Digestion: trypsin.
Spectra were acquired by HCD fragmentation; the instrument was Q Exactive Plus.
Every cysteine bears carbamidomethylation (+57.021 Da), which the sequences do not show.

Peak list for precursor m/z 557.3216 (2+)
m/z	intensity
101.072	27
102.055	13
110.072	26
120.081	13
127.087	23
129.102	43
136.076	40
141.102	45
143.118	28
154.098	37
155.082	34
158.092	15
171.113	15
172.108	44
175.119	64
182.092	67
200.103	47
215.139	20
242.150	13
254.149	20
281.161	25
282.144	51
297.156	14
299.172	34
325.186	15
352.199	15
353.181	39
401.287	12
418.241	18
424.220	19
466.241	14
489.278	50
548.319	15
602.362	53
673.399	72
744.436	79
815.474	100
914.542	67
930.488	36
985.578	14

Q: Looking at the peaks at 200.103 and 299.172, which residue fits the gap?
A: Between the peaks lies a gap of 99.069, matching valine (V), for which the residue mass is 99.068.

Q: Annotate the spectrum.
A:
ion	m/z
y1 +R	175.12
y4 +ATA	418.24
y5 +A	489.28
y6 +I	602.36
y7 +A	673.40
y8 +A	744.44
y9 +A	815.47
y10 +V	914.54
y11 +A	985.58
b2 +QA	200.10
b3 +V	299.17
y1-NH3	158.09
b2-H2O	182.09
b3-H2O	281.16
b3-NH3	282.14
b4-H2O	352.20
b4-NH3	353.18
b5-NH3	424.22
a1	101.07
a2	172.11
p-H2O++	548.32
int. AV-CO	143.12
int. AV	171.11
int. AVA	242.15

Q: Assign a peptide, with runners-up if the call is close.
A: QAVAAAIAATAR
Probability correct: 99%

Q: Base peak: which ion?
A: At m/z 815.474: y9, corresponding to the last 9 residues (AAAIAATAR), charge 1+.

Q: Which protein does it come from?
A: VWFA domain-containing protein (A1356_03180, A0AA91D7M1, Methylomonas koyamae), residues 151 to 162; number of other genes with the same peptide: 1.

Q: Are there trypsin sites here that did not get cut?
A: The peptide contains none.

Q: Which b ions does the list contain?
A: b2 and b3.